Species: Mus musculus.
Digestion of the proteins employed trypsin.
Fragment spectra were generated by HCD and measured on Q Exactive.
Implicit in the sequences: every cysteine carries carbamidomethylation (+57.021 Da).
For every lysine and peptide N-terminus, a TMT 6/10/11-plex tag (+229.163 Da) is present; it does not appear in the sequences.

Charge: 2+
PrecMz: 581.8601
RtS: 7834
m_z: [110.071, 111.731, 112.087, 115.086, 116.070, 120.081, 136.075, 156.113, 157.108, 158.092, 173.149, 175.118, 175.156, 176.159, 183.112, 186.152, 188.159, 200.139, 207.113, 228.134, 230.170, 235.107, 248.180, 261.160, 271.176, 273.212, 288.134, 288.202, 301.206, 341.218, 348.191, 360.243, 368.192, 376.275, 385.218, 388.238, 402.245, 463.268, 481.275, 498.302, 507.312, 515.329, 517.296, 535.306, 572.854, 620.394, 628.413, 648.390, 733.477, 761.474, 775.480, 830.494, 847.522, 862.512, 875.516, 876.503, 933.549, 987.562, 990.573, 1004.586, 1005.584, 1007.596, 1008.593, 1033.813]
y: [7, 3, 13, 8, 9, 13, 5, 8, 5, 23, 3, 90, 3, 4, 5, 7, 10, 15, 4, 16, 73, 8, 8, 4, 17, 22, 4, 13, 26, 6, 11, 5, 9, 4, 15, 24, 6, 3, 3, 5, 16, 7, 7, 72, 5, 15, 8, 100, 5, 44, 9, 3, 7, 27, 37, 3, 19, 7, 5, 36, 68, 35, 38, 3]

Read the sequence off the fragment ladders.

Precursor (2+) at m/z 581.8601: neutral mass 1161.706 Da.

The y ladder begins at 19.018 (water plus a proton) and is read from the C-terminus:
y1 175.118: +156.100 = R
y2 288.202: +113.084 = L/I
y3 402.245: +114.043 = N
y4 515.329: +113.084 = L/I
y5 628.413: +113.084 = L/I
y6 775.480: +147.067 = F
y7 862.512: +87.032 = S
MH+ minus the last y ion: 300.20 = A with the terminal +229.16

b-ion ladder, read starting at the N-terminus, from a single proton (1.007):
b1 301.206: +300.199 = A with the terminal +229.16
b2 388.238: +87.032 = S
b3 535.306: +147.068 = F
b4 648.390: +113.084 = L/I
b5 761.474: +113.084 = L/I
b6 875.516: +114.042 = N
Mass difference, last b ion to MH+ minus H2O: 269.19 = a gap that could be L/I + R

Calculated mass 1161.707 Da; matched peptide ASFLLNLR. These steps cannot tell L from I.

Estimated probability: 99%
Peak annotations: 175.118: y1, 288.202: y2, 402.245: y3, 515.329: y4, 628.413: y5, 775.480: y6, 862.512: y7, 301.206: b1, 388.238: b2, 535.306: b3, 648.390: b4, 761.474: b5, 875.516: b6, 157.108: y1-H2O, 158.092: y1-NH3, 271.176: y2-NH3, 385.218: y3-NH3, 498.302: y4-NH3, 517.296: b3-H2O, 273.212: a1, 360.243: a2, 507.312: a3, 620.394: a4, 733.477: a5, 847.522: a6, 572.854: parent-H2O++, 200.139: int LN-CO, 207.113: int SF-CO, 228.134: int LN, 235.107: int SF, 261.160: int FL, 341.218: int LLN, 348.191: int SFL, 112.087: Imm-R-NH3, 120.081: Imm-F, 230.170: tag ion